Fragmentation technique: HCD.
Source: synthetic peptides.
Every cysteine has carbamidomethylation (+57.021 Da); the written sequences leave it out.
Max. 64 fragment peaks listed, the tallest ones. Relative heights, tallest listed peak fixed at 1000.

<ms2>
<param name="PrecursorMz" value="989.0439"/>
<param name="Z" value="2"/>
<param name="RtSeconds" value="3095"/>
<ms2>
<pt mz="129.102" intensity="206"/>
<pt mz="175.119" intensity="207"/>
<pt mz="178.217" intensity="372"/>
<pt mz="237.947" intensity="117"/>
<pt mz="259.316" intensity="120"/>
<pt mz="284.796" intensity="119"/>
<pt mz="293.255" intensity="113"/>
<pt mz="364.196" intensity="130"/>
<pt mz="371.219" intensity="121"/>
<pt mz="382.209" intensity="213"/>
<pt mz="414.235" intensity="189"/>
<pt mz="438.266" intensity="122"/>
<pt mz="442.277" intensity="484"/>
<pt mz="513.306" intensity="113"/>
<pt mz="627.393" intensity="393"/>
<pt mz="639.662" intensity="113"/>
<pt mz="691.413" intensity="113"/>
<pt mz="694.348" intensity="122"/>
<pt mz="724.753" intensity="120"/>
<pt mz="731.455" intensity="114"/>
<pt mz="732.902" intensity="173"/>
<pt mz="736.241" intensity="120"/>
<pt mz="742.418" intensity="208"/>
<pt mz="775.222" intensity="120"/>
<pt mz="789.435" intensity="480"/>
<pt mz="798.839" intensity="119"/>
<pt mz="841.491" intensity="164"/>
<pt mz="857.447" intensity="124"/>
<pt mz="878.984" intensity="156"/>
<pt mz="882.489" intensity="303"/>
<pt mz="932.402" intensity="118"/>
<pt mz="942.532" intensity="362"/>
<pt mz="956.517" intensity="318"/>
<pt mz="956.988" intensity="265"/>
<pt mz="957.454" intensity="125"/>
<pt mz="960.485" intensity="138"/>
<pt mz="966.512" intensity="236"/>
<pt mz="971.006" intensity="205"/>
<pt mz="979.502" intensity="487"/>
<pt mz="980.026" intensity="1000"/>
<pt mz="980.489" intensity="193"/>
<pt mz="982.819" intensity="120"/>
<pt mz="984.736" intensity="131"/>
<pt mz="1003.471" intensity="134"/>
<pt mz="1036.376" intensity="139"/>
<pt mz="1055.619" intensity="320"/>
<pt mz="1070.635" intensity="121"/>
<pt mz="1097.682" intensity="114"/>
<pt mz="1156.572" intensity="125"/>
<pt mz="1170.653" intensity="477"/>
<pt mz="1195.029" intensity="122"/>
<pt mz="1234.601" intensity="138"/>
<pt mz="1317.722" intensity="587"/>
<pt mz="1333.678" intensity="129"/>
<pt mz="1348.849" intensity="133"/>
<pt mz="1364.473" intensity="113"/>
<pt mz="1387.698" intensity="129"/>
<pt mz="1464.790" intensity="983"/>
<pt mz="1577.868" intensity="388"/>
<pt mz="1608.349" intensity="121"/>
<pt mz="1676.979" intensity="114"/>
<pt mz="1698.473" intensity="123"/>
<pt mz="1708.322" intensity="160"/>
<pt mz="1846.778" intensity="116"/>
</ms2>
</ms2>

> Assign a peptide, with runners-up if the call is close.
VNSVIFFDITVDGKPLGR (99%)

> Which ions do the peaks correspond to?
ion	m/z
y1	175.119
b4-H2O	382.209
int NSVI	414.235
y4	442.277
b5	513.306
y6	627.393
y13^2	732.902
y7	742.418
y14^2	789.435
y8	841.491
y16^2	882.489
y9	942.532
prec-H2O^2	980.026
y10	1055.619
y11	1170.653
y12	1317.722
b12-NH3	1333.678
y13	1464.790
y14	1577.868

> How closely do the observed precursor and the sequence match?
Against the calculated m/z of 989.0438, the error is +0.1 ppm.